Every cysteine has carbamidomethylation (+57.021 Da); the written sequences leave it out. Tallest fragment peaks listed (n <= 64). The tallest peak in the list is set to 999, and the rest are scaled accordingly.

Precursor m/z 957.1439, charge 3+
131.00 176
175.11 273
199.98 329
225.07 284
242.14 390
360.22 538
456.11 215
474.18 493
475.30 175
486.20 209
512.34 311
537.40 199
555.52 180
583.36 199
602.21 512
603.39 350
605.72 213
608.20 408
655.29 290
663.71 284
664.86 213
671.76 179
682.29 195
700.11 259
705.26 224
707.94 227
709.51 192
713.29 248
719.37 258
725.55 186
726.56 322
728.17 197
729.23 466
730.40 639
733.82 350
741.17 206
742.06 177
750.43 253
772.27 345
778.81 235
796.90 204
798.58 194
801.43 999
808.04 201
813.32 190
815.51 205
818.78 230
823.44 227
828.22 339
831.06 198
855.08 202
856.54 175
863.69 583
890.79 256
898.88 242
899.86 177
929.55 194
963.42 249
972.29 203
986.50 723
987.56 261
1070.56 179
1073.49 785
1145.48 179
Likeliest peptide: LQQTDGTAKQALAEAQAASGQAQQNGQR, probability 99%
Formula: C115H193N41O45; Theoretical neutral mass: 2868.4074 Da; Precursor error: +0.9 ppm; Intensity explained: 53%; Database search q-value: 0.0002; Observed mass: 2868.410 Da
Fragment ions:
y7: 801.43
y10: 1073.49
y9: 986.50
y6: 730.40
b17^2+: 863.69
y3: 360.22
y5: 602.21
y4: 474.18
y12^2+: 608.20
b2: 242.14
y15^2+: 772.27
b16^2+: 828.22
b2-17: 225.07
y1: 175.11
y9 13C: 987.56
b14-18^2+: 719.37
y6-17: 713.29
b18^2+: 898.88
y14^2+: 707.94
b8: 815.51
y16^2+: 808.04
y10^2+: 537.40
y8: 929.55
y21^3+: 709.51
b22^2+: 1070.56
y4 13C: 475.30

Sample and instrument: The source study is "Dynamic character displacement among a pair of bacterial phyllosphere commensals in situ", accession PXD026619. Species in the dataset: Rhizobium sp. Leaf68 and Sphingomonas sp. Leaf257. Digestion enzyme: trypsin. Spectra from Orbitrap Fusion, fragmentation method HCD. The fragment scans are low resolution (about ±0.5 m/z).